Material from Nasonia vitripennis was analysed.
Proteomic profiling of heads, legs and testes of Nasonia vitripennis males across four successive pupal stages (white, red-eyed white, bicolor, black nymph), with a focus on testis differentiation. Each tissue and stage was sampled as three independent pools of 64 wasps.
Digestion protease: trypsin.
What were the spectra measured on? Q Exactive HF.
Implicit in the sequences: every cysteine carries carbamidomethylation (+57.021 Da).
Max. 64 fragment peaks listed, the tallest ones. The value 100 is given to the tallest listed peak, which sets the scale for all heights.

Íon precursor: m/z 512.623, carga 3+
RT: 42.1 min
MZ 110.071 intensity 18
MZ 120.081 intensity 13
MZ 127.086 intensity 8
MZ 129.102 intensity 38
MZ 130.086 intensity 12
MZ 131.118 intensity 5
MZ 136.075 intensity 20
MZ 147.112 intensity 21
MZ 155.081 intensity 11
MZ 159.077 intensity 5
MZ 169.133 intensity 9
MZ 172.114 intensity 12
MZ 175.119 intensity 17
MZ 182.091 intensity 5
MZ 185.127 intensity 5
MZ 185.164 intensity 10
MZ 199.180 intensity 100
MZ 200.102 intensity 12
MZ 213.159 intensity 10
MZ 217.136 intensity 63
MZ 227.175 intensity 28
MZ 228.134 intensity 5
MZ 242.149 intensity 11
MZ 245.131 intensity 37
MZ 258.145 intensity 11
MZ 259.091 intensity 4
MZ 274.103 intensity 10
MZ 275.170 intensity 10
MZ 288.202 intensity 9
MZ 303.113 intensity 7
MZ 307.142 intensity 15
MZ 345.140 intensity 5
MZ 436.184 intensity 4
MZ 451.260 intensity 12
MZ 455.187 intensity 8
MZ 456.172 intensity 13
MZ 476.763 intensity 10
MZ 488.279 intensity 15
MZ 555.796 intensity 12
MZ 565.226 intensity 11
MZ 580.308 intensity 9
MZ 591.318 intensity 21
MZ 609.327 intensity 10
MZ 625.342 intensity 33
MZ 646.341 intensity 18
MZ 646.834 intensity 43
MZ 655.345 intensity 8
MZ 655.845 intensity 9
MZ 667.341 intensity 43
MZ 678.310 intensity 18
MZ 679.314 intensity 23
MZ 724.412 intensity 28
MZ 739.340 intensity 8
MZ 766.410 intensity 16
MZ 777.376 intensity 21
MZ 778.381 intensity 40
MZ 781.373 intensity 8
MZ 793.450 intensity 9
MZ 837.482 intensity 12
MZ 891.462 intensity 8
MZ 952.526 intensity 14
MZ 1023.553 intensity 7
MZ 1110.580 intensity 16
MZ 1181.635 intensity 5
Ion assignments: 147.112 (y1 +K), 275.170 (y2 +Q), 488.279 (y4 +NV), 625.342 (y5 +H), 724.412 (y6 +V), 837.482 (y7 +I), 952.526 (y8 +D), 476.763 (y8++), 1023.553 (y9 +A), 1110.580 (y10 +S), 555.796 (y10++), 1181.635 (y11 +A), 591.318 (y11++), 655.345 (y12++ +Q), 227.175 (b2 +LL), 129.102 (y1-H2O), 130.086 (y1-NH3), 258.145 (y2-NH3), 646.341 (y12-H2O++), 646.834 (y12-NH3++), 199.180 (a2), 159.077 (int(AS)), 185.164 (int(IV-CO)), 200.102 (int(QA)), 213.159 (int(IV)), 228.134 (int(VQ)), 242.149 (int(LQ)), 274.103 (int(SAD)), 345.140 (int(ASAD)), 110.071 (H immonium), 655.845 (y12++ iso1)
First choice: LLQASADIVHNVQK - secure, 99%
PTMs: none; Molecular formula: C67H114N20O21; Bond coverage: 11 of 13; Observed mass: 1534.847 Da; Residues whose order the peaks leave open: N11-V12
Probable co-eluting peptide: MLVIEECK, 2+, precursor 511.26. Ions: 245.131 (b2), 307.142 (y2), 436.184 (y3), 565.226 (y4), 678.310 (y5), 777.376 (y6)